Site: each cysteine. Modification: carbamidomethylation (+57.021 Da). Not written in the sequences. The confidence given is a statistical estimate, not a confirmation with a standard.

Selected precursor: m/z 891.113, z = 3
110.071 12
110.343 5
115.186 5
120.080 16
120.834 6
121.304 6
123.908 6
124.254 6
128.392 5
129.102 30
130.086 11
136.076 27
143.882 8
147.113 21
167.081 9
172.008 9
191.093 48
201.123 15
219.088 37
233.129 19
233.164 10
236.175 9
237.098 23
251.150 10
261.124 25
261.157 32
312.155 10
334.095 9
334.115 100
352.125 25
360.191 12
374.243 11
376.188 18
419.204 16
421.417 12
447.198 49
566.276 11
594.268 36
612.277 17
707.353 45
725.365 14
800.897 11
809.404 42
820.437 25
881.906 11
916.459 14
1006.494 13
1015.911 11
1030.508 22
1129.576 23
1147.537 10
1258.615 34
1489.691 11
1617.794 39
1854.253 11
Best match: (+42.01)-GHDIFILSEPYVEVNHVQQYNK (prob. 80%)
Observed mass: 2670.317 Da
Peak labels:
Imm-H: 110.071
Imm-F: 120.080
y1-H2O: 129.102
y1-NH3: 130.086
Imm-Y: 136.076
y1: 147.113
internal LS: 201.123
b2-H2O: 219.088
internal PY-CO: 233.129
b2: 237.098
internal PY: 261.124
y2: 261.157
b3-H2O: 334.115
b3: 352.125
internal PYV: 360.191
internal IFI: 374.243
internal DIF: 376.188
b4-H2O: 447.198
b5-H2O: 594.268
b5: 612.277
b12^2: 707.353
b6: 725.365
y13-NH3^2: 800.897
y13^2: 809.404
b7-H2O: 820.437
y7: 916.459
y8: 1030.508
y9: 1129.576
y10: 1258.615
y13: 1617.794

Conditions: Sample source (organism): Prevotella intermedia ATCC 25611 = DSM 20706. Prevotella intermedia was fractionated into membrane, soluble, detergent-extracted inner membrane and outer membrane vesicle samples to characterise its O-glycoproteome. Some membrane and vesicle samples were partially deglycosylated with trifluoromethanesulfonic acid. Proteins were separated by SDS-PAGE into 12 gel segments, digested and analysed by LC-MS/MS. Sample details: strain: ATCC 25611. The sample was digested using trypsin. The mass spectrometer was Orbitrap Fusion Lumos.